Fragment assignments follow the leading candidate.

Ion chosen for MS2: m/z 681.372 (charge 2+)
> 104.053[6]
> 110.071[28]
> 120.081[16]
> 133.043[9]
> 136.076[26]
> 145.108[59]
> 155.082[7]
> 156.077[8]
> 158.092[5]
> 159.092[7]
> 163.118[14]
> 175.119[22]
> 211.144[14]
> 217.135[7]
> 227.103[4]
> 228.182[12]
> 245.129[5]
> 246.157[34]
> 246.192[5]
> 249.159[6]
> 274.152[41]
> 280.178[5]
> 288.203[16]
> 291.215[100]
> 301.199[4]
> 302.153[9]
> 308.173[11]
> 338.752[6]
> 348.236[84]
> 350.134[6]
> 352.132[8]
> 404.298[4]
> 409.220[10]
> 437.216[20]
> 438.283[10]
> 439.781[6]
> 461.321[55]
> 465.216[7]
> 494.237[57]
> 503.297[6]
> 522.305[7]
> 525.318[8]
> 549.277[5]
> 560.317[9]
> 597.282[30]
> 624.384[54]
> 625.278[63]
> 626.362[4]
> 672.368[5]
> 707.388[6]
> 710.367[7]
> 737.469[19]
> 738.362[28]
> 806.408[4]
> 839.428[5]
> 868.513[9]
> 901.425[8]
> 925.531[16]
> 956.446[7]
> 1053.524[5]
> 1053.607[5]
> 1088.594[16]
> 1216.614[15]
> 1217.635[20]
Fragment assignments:
- 291.215: y1 +K(itraq4)
- 348.236: y2 +G
- 461.321: y3 +L
- 624.384: y4 +Y
- 737.469: y5 +I
- 868.513: y6 +M
- 925.531: y7 +G
- 1088.594: y8 +Y
- 274.152: b1 +(itraq4)-E
- 437.216: b2 +Y
- 494.237: b3 +G
- 625.278: b4 +M
- 738.362: b5 +I
- 901.425: b6 +Y
- 1053.524: b8-H2O
- 246.157: a1
- 409.220: a2
- 597.282: a4
- 710.367: a5
- 672.368: precursor-H2O 2+
- 302.153: internal GMI
- 352.132: internal YGM
- 465.216: internal YGMI
- 104.053: imm(M)
- 136.076: imm(Y)
- 145.108: intact tag
Leading candidate: (itraq4)-EYGMIYLGK(itraq4)
Conf.: 0.99
Close rivals: n/a
Mods: an iTRAQ 4-plex tag on the N-terminus and an iTRAQ 4-plex tag on K9
Formula: C58[13C]6H100N12[15N]2O16S
Calculated mass: 1360.7304 Da
Matched intensity: 70%
Protein: Staphylococcal nuclease domain-containing protein 1 (Snd1, Q78PY7)
Stretches of unproven order: none

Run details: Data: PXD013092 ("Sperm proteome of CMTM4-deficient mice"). The sample is from Mus musculus. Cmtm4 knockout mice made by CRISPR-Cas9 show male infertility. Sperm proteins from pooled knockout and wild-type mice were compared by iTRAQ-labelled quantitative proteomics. For digestion, trypsin was used. Acquisition instrument: Q Exactive.